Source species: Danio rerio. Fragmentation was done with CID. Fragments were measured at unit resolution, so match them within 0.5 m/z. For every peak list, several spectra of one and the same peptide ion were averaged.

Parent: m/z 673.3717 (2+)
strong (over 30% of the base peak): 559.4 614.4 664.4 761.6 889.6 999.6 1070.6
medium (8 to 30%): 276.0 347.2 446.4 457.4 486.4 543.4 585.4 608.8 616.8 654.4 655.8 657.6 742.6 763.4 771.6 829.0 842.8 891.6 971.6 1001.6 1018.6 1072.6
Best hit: IDVEKPFAVAKE (99%)
Chemical formula: C62H100N14O19
Share of listed intensity explained: 65%
Bond coverage: 8 of 11
Interpreted peaks: 347.2 y3; 446.4 y4; 457.4 b4; 559.4 y10^2; 585.4 b5; 616.8 y11^2; 654.4 a6; 761.6 y7; 889.6 y8; 971.6 a9; 999.6 b9; 1001.6 y9-17; 1018.6 y9; 1070.6 b10